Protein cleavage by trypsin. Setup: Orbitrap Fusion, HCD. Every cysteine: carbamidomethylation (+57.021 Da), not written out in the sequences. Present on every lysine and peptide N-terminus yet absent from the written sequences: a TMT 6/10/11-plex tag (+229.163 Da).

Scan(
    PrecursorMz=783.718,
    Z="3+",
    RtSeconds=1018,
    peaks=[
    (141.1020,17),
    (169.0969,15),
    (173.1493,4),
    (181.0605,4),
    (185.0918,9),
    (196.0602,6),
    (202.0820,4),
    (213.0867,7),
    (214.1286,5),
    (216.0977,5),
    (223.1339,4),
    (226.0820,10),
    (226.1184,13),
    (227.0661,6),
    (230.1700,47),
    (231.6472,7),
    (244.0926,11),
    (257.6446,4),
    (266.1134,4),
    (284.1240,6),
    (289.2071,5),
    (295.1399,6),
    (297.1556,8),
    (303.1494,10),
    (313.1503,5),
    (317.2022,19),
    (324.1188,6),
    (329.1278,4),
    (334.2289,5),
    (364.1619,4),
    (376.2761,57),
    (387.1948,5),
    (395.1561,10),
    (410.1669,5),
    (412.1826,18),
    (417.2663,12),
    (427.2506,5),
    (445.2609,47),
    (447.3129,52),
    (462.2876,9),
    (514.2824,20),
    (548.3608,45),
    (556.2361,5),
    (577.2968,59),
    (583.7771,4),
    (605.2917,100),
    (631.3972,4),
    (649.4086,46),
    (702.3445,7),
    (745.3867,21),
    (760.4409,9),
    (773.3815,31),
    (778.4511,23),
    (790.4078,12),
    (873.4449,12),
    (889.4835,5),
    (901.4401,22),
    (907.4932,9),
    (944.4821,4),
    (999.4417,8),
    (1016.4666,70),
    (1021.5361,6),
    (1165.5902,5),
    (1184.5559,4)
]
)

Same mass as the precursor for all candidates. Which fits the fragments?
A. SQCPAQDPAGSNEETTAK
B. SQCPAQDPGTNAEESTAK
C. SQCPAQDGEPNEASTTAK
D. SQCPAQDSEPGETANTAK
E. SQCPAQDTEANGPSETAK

Result: A, SQCPAQDPAGSNEETTAK. b and y ions matched: 16 for A, 10 for B, 11 for C, 10 for D and 10 for E.

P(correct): 99%
Ions assigned: y1 376.2761; y2 447.3129; y3 548.3608; y4 649.4086; y5 778.4511; y6 907.4932; y7 1021.5361; y9 1165.5902; b1 317.2022; b2 445.2609; b3 605.2917; b4 702.3445; b5 773.3815; b6 901.4401; b7 1016.4666; b9 1184.5559; y4-H2O 631.3972; y5-H2O 760.4409; y6-H2O 889.4835; b2-H2O 427.2506; b7-NH3 999.4417; a1 289.2071; a2 417.2663; a3 577.2968; a5 745.3867; a6 873.4449; PA-CO internal 141.1020; PA internal 169.0969; DP-CO internal 185.0918; SN internal 202.0820; DP internal 213.0867; AGS internal 216.0977; PAG internal 226.1184; QD internal 244.0926; DPA internal 284.1240; PAQ internal 297.1556; PAGS internal 313.1503; CPA internal 329.1278; PAQD internal 412.1826; PAGSNE internal 556.2361; whole tag 230.1700